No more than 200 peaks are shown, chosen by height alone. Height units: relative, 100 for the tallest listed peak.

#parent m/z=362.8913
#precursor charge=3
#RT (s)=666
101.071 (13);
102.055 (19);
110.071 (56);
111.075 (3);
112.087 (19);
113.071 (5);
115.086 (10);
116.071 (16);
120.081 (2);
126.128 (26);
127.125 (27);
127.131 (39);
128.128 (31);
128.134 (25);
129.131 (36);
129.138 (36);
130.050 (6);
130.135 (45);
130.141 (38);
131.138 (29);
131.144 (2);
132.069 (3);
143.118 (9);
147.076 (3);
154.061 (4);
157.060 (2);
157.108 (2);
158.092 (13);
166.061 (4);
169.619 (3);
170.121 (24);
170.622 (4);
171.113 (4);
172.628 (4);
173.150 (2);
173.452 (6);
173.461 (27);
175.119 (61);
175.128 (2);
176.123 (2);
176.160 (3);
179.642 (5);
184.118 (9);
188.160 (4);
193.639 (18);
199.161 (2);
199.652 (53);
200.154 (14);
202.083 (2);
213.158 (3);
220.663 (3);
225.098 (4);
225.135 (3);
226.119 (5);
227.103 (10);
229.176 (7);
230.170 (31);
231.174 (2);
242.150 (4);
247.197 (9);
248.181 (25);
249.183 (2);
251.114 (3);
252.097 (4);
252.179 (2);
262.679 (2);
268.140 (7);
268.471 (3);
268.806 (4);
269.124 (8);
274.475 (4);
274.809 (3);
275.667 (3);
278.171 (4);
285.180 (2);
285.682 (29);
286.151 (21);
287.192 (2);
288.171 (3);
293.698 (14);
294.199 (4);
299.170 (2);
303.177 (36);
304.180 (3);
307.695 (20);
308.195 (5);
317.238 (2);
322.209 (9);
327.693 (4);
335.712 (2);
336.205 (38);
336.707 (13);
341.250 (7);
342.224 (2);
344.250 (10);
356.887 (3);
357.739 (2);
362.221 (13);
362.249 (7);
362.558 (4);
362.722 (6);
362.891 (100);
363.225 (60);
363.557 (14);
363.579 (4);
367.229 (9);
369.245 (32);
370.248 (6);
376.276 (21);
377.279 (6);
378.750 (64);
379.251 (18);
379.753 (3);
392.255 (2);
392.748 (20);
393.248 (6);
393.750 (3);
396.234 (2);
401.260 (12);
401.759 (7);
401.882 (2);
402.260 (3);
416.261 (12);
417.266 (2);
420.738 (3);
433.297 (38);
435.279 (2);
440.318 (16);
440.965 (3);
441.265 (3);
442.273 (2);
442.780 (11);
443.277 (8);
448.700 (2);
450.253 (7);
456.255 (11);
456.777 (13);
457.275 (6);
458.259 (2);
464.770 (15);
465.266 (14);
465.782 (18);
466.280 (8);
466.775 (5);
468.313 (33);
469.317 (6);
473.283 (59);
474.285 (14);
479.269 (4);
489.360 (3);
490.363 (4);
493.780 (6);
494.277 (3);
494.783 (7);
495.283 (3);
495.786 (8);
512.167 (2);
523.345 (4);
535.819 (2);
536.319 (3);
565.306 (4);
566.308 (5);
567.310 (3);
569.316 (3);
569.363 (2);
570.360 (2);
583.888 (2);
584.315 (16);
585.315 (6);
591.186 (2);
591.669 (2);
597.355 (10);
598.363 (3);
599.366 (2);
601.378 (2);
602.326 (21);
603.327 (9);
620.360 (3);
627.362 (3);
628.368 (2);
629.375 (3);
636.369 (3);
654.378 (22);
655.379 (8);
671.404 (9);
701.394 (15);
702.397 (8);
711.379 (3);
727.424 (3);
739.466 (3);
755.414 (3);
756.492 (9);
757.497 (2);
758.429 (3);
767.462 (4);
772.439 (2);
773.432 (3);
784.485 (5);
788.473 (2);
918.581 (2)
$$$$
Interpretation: [+229.1629]-RVEGLQR - 99%
Formula: C43[13C]4H84N15[15N]O13
Calculated mass: 1085.6508 Da
Error: +1.1 ppm
Cleavages seen: 6 of 6
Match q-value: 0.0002
Source protein: Phosphatidylinositol-3-phosphate phosphatase MTMR1 (MTMR1, Q13613)
Location: 631-637
Precursor neutral mass: 1085.652 Da
Residues the ladder does not order: none
Annotated peaks: imm. Q at 101.07, imm. E at 102.06, imm. R-NH3 at 112.09, tag reporter at 126.13, tag reporter at 127.13, tag reporter at 127.13, tag reporter at 128.13, tag reporter at 128.13, tag reporter at 129.13, tag reporter at 129.14, tag reporter at 130.14, tag reporter at 130.14, tag reporter at 131.14, tag reporter at 131.14, y1-H2O at 157.11, y1-NH3 at 158.09, y1 at 175.12, y1 13C at 176.12, b1²⁺ at 193.64, whole tag at 230.17, whole tag 13C at 231.17, y2-NH3 at 286.15, internal GLQ at 299.17, y2 at 303.18, y2 13C at 304.18, b3²⁺ at 307.70, b3²⁺ 13C at 308.20, b4-NH3²⁺ at 327.69, b4²⁺ at 336.21, b4²⁺ 13C at 336.71, precursor-H2O³⁺ at 356.89, precursor³⁺ at 362.89, precursor³⁺ 13C at 363.23, precursor³⁺ 13C2 at 363.56, b5²⁺ at 392.75, b5²⁺ 13C at 393.25, b5²⁺ 13C2 at 393.75, y3 at 416.26, y3 13C at 417.27, y4-NH3 at 456.26, b6²⁺ at 456.78, b6²⁺ 13C at 457.28, b2-NH3 at 468.31, b2-NH3 13C at 469.32, y4 at 473.28, y4 13C at 474.29, y5-H2O at 584.32, y5-H2O 13C at 585.32, b3-NH3 at 597.36, b3-NH3 13C at 598.36, b3-NH3 13C2 at 599.37, y5 at 602.33, y5 13C at 603.33, b4-NH3 at 654.38, b4-NH3 13C at 655.38, b4 at 671.40, y6 at 701.39, y6 13C at 702.40, a5 at 756.49, a5 13C at 757.50, b5-NH3 at 767.46, b5 at 784.49

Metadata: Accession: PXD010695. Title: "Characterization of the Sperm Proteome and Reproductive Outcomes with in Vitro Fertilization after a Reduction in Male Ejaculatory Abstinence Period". The sample was sourced from Homo sapiens. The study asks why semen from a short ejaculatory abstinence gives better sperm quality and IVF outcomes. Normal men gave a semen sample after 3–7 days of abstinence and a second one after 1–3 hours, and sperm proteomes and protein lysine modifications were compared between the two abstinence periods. Sperm proteins digested with trypsin; label-free LC-MS/MS proteomics and analysis of lysine modifications (trimethyl, butyryl, propionyl, malonyl). Sample conditions: material: sperm from semen; clinical group: normal. The digest was prepared with trypsin. Spectra from Orbitrap Fusion, fragmentation method HCD.